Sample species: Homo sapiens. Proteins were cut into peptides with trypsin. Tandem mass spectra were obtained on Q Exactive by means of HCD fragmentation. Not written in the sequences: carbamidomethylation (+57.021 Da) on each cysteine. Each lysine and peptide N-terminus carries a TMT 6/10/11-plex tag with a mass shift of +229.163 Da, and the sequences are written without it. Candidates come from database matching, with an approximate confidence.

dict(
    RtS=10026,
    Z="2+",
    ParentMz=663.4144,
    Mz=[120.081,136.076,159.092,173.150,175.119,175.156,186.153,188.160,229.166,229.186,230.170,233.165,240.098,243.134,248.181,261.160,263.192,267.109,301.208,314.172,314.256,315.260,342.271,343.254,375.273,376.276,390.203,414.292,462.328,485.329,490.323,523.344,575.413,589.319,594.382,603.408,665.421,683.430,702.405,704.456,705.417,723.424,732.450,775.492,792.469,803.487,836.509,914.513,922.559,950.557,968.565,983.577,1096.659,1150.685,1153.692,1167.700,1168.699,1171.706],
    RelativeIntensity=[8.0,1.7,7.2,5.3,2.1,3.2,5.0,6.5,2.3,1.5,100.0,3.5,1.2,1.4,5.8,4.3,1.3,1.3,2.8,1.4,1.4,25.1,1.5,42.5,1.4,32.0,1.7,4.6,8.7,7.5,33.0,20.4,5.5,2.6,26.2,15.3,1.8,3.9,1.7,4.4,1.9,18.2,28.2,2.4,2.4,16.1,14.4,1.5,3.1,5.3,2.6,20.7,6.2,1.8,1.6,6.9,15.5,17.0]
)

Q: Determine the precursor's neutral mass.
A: Computed: 1324.814 Da. Method: (m/z − 1.00728) × 2.

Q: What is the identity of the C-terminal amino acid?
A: The residue is lysine (K).

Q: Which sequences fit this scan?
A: LFLEAFK, 99%

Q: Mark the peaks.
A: 230.170 tag ion | 343.254 b1 | 490.323 b2 | 376.276 y1 | 732.450 b4 | 594.382 y3 | 315.260 a1 | 983.577 y6 | 523.344 y2 | 723.424 y4 | 803.487 b5 | 603.408 b3 | 836.509 y5 | 462.328 a2 | 120.081 imm(F) | 575.413 a3 | 950.557 b6 | 704.456 a4 | 261.160 int FL | 233.165 int FL-CO | 922.559 a6 | 775.492 a5 | 705.417 y4-H2O | 390.203 int FLE | 314.172 int LEA | 243.134 int LE

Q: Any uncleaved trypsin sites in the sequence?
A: No missed sites.

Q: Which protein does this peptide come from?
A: IgG receptor FcRn large subunit p51 (FCGRT, P55899), residues 97 to 103.

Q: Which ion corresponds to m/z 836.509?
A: m/z 836.509 is due to y5, that is, the last 5 residues (LEAFK), charge 1+.